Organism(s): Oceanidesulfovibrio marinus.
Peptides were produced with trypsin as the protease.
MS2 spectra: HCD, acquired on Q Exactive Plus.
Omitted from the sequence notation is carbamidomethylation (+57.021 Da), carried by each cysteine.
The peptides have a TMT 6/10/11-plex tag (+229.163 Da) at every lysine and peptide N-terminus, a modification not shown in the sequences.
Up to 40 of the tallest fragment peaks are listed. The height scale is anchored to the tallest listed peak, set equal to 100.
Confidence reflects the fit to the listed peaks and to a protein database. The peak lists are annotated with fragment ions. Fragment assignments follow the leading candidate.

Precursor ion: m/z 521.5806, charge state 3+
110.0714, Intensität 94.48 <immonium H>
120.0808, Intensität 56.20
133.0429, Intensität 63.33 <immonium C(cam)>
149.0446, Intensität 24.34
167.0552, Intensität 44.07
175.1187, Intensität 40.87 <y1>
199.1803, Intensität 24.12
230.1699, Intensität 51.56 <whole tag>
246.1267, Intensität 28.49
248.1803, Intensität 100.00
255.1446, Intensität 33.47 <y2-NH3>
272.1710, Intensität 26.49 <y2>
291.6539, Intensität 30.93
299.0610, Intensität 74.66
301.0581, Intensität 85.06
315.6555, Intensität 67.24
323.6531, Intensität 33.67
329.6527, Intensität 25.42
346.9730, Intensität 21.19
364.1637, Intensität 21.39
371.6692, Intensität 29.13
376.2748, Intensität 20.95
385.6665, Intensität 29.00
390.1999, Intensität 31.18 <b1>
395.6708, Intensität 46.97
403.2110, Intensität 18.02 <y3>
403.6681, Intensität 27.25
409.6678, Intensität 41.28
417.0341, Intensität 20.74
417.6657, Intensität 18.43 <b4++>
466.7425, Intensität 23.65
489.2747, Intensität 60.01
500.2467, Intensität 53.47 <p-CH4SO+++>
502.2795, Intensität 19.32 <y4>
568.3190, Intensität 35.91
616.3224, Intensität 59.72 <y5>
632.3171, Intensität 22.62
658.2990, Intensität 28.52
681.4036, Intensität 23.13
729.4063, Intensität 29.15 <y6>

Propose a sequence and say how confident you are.
CM(ox)HCINVMPR
Confidence: 0.98

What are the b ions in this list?
b1 and b4.

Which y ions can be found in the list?
y1, y2, y3, y4, y5 and y6.